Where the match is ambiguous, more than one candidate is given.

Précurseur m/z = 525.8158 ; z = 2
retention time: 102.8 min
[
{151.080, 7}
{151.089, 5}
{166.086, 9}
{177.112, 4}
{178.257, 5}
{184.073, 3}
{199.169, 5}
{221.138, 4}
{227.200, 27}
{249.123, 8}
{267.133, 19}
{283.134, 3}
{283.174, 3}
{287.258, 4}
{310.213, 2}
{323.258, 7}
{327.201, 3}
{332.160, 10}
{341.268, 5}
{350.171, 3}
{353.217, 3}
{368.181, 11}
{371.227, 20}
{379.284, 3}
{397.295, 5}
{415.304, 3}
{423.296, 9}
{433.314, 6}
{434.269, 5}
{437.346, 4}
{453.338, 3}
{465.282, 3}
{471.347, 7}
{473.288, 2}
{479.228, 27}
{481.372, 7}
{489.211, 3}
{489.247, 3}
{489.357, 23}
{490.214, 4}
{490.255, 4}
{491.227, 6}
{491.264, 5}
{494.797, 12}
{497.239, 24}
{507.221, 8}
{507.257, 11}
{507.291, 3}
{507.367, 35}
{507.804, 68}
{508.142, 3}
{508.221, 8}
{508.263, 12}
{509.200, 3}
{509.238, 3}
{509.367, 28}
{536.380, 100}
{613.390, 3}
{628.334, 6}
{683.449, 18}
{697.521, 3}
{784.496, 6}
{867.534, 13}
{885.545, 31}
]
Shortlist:
- LPVIIFTTF | 0.99
PTMs: none; Molecular formula: C54H83N9O12; Precursor error: +0.9 ppm; Intensity explained: 37%; Bond coverage: 6 of 8; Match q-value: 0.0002; Protein: V-type proton ATPase subunit e 2 (ATP6V0E2, Q8NHE4); Location: 8-16; Species: Homo sapiens
Explained peaks: 536.380 -> b5 | 885.545 -> b8 | 497.239 -> y4-H2O | 267.133 -> y2 | 683.449 -> b6 | 867.534 -> b8-H2O | 368.181 -> y3 | 423.296 -> b4 | 166.086 -> y1 | 249.123 -> y2-H2O | 784.496 -> b7 | 628.334 -> y5 | 350.171 -> y3-H2O | 310.213 -> b3

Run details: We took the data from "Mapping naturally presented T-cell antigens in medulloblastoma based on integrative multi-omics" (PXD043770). Organism of origin: Homo sapiens. Conditions of this sample: material: brain tumor tissue; clinical group: medulloblastoma; extract: HLA class I immunoprecipitation (W6/32). There was no protease digestion in this experiment. Mass spectrometer: Orbitrap Fusion Lumos. Fragmentation method: CID.